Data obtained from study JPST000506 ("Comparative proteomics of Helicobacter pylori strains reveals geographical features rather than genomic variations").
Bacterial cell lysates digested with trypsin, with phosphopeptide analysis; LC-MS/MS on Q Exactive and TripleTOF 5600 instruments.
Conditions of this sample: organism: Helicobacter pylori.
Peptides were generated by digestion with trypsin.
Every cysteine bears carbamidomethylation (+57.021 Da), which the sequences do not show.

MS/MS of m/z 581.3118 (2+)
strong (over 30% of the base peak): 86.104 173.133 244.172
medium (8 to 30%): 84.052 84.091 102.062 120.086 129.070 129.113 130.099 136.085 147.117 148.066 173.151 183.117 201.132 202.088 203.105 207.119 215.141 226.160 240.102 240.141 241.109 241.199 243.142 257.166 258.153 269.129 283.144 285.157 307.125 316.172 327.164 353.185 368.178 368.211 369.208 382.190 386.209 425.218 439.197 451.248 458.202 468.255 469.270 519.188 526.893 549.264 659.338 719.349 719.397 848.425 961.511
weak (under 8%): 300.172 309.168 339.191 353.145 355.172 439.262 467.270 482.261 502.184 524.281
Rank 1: SILEGLSSMPK
Certainty: very high
Formula: C50H88N12O17S
Monoisotopic mass: 1160.6111 Da
Precursor error: -1.8 ppm
Share of listed intensity explained: 33%
Backbone bonds with an ion: 6 of 10
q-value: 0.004
Residues the ladder does not order: S1-I2, G5-L6, S7-M9
Assignments: 147.117 (y1), 244.172 (y2), 549.264 (y5), 719.397 (y7), 848.425 (y8), 961.511 (y9), 201.132 (b2), 226.160 (y2-18), 183.117 (b2-18), 482.261 (b5-18), 173.133 (a2), 240.141 (internal GLS-18), 258.153 (internal GLS)